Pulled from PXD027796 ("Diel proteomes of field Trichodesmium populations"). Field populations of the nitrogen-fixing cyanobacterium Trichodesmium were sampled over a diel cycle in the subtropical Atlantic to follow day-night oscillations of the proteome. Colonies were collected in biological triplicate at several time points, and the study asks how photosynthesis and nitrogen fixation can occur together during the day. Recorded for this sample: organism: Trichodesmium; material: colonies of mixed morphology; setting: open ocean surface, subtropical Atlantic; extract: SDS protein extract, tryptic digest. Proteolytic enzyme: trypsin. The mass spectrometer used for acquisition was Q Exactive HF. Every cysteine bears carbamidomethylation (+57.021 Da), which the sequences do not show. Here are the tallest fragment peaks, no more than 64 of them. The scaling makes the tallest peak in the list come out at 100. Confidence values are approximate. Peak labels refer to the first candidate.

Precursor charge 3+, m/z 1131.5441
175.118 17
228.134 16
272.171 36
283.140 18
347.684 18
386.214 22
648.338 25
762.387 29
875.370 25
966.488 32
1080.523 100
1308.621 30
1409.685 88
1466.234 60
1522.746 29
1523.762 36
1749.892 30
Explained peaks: 175.12: y1, 272.17: y2, 386.21: y3, 648.34: y5, 762.39: y6, 966.49: y8, 1080.52: y9, 1308.62: y11, 1409.69: y12, 1522.75: y13, 1749.89: y16, 875.37: b8, 228.13: int IN, 283.14: int APN, 1523.76: y13 M+1
Peptide matches:
- AAEYMTHAPNGSINSVGGIITDINGFNYVNPR [highly likely, 90%]
Mods: none; Formula: C148H226N42O48S; Theoretical neutral mass: 3391.6255 Da; Precursor mass error: -4.4 ppm; Backbone bonds with an ion: 12 of 31; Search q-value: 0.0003; Precursor neutral mass: 3391.610 Da